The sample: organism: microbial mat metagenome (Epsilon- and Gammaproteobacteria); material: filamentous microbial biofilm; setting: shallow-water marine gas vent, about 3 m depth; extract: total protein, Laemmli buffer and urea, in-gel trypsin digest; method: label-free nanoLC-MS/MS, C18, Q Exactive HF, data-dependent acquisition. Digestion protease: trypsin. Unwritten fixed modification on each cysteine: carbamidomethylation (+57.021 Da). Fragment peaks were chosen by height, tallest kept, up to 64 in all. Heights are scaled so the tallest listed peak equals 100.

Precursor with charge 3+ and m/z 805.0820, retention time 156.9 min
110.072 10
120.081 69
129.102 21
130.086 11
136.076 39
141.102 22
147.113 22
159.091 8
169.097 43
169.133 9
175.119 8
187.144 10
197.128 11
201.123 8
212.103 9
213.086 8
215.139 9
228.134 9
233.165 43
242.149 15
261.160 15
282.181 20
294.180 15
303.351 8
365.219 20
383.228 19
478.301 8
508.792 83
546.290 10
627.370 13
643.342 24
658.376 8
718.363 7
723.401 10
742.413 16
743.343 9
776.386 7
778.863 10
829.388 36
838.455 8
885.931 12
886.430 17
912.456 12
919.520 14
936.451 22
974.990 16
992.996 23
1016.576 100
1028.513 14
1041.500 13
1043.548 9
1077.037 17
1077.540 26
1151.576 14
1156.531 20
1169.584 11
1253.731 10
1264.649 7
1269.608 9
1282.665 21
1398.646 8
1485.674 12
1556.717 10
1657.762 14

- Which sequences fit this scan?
  #1 FLPALTITASEIDEGFERFEK, 0.99

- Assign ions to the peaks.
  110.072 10 unassigned
120.081 69 imm F
129.102 21 y1-H2O
130.086 11 y1-NH3
136.076 39 unassigned
141.102 22 unassigned
147.113 22 y1
159.091 8 unassigned
169.097 43 unassigned
169.133 9 unassigned
175.119 8 unassigned
187.144 10 unassigned
197.128 11 unassigned
201.123 8 unassigned
212.103 9 unassigned
213.086 8 unassigned
215.139 9 unassigned
228.134 9 unassigned
233.165 43 a2
242.149 15 unassigned
261.160 15 b2
282.181 20 internal-LPA
294.180 15 unassigned
303.351 8 unassigned
365.219 20 unassigned
383.228 19 internal-PALT
478.301 8 unassigned
508.792 83 unassigned
546.290 10 unassigned
627.370 13 unassigned
643.342 24 unassigned
658.376 8 unassigned
718.363 7 y19^3+
723.401 10 unassigned
742.413 16 unassigned
743.343 9 y12^2+
776.386 7 unassigned
778.863 10 y13^2+
829.388 36 y14^2+
838.455 8 unassigned
885.931 12 y15^2+
886.430 17 y15^2+ M+1
912.456 12 y7
919.520 14 unassigned
936.451 22 y16^2+
974.990 16 unassigned
992.996 23 y17^2+
1016.576 100 unassigned
1028.513 14 y18^2+
1041.500 13 y8
1043.548 9 unassigned
1077.037 17 y19^2+
1077.540 26 y19^2+ M+1
1151.576 14 unassigned
1156.531 20 y9
1169.584 11 unassigned
1253.731 10 unassigned
1264.649 7 unassigned
1269.608 9 y10
1282.665 21 unassigned
1398.646 8 y11
1485.674 12 y12
1556.717 10 y13
1657.762 14 y14